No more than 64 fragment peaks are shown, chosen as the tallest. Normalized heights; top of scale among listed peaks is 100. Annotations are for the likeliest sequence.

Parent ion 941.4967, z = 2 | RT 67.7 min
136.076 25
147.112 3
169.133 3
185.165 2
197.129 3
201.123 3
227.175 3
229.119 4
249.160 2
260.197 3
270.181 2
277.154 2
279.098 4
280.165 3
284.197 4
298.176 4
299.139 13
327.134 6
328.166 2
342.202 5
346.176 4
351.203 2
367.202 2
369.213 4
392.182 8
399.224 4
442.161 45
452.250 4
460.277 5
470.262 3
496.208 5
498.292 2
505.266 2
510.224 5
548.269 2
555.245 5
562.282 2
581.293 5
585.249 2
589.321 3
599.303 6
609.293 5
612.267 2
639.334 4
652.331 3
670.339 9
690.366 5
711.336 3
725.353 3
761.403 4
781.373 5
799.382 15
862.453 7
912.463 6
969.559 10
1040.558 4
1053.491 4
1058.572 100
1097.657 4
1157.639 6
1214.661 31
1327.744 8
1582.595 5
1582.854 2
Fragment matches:
136.076 imm Y
147.112 y1
169.133 VP-28 internal
197.129 VP internal
201.123 VT internal
227.175 LL internal
229.119 DL internal
260.197 y2
270.181 LGV internal
279.098 YD internal
280.165 PVT-18 internal
284.197 LLG internal
298.176 PVT internal
299.139 a2
327.134 b2
342.202 DLL internal
369.213 PVTA internal
392.182 YDL internal
399.224 DLLG internal
442.161 b3
460.277 y4
470.262 PVTAT internal
505.266 YDLL internal
555.245 b4
589.321 y5
599.303 PVTATE internal
690.366 y6
725.353 b6
761.403 y7
862.453 y8
1040.558 y10-18
1058.572 y10
1157.639 y11
1214.661 y12
1327.744 y13
Sequence: YYDLLGVPVTATEAEIK
How sure: 99%
Modified residues: none; Calculated monoisotopic mass: 1880.9771 Da; Bond coverage: 13 of 16; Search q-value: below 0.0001; Protein match: Putative hsp40, subfamily A, members 1,2,4 (G4V805); Residues: 7-23; Species: Schistosoma mansoni; Stretches of unproven order: P8-V9, A14-E15

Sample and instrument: Source species: Schistosoma mansoni. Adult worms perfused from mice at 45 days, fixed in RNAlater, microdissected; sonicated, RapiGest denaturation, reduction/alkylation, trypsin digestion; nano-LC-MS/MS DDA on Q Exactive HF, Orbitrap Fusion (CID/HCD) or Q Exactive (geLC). The sample: material: esophageal fragment; time: adult, 45 days after mouse infection. Proteins were cut into peptides with trypsin.